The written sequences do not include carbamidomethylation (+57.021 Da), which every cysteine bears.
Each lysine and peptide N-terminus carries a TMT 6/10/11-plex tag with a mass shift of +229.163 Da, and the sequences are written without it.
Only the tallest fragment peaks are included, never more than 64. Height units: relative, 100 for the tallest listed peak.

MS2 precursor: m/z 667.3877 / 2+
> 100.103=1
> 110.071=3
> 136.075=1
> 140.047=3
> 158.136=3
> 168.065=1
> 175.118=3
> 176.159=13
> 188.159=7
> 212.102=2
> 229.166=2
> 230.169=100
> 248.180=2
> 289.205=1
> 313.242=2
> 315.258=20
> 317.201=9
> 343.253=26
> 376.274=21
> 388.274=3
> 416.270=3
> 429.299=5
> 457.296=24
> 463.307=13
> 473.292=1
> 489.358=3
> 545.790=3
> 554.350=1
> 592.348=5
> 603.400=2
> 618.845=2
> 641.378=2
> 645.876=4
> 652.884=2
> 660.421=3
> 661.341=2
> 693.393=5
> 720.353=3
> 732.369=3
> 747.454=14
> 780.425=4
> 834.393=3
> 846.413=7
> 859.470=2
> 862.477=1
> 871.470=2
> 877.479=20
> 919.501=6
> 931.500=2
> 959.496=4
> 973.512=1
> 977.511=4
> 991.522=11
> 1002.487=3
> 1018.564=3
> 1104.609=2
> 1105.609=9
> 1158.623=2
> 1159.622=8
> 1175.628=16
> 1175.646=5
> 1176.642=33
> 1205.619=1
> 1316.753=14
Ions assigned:
* 376.274 = y1 +K
* 463.307 = y2 +S
* 592.348 = y3 +E
* 693.393 = y4 +T
* 780.425 = y5 +S
* 877.479 = y6 +P
* 991.522 = y7 +N
* 343.253 = b1 +I
* 457.296 = b2 +N
* 554.350 = b3 +P
* 641.378 = b4 +S
* 871.470 = b6 +TE
* 859.470 = y6-H2O
* 973.512 = y7-H2O
* 315.258 = a1
* 429.299 = a2
* 230.169 = intact tag
Match: INPSTESK
Reliability: 0.99
Mods: only the fixed ones; Chemical formula: C52[13C]8H102N12[15N]2O19; Theoretical neutral mass: 1332.7655 Da; Precursor mass error: -3.5 ppm; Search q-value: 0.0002; Protein: Nuclear pore protein (NEMVEDRAFT_v1g242660, A7S3U8); Organism: Nematostella vectensis; Precursor neutral mass: 1332.761 Da; Stretches of unproven order: none

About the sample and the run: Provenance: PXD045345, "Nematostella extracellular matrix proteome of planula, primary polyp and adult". The sample was prepared from Nematostella vectensis. Conditions of this sample: material: decellularized mesoglea (extracellular matrix). Protein digestion was performed with trypsin. The data come from Q Exactive.